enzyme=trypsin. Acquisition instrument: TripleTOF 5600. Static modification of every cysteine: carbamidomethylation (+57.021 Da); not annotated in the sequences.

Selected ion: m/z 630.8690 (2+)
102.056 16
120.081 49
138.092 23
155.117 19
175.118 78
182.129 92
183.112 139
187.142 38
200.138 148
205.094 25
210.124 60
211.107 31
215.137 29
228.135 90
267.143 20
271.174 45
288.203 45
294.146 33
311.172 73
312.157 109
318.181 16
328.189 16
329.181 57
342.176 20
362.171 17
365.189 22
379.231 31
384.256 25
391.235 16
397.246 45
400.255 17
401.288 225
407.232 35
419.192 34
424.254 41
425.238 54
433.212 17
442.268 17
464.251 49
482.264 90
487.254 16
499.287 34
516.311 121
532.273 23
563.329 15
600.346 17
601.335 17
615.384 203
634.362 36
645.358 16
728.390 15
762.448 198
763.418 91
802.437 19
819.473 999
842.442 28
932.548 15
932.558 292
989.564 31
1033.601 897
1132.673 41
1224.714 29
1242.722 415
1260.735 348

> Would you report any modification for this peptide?
The answer is no.

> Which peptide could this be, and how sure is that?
{"QVTLGFVDLLR": 0.99}

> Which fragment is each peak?
175.118 -> y1; 288.203 -> y2; 401.288 -> y3; 516.311 -> y4; 615.384 -> y5; 762.448 -> y6; 819.473 -> y7; 932.558 -> y8; 1033.601 -> y9; 1132.673 -> y10; 228.135 -> b2; 329.181 -> b3; 442.268 -> b4; 499.287 -> b5; 271.174 -> y2-NH3; 384.256 -> y3-NH3; 802.437 -> y7-NH3; 210.124 -> b2-H2O; 211.107 -> b2-NH3; 311.172 -> b3-H2O; 312.157 -> b3-NH3; 424.254 -> b4-H2O; 425.238 -> b4-NH3; 482.264 -> b5-NH3; 728.390 -> b7-NH3; 842.442 -> b8-H2O; 200.138 -> a2; 1260.735 -> precursor; 187.142 -> internal TL-CO; 215.137 -> internal TL; 318.181 -> internal LGF; 328.189 -> internal VDL; 362.171 -> internal FVD; 419.192 -> internal GFVD; 120.081 -> imm. F

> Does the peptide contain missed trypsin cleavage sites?
No missed cleavages.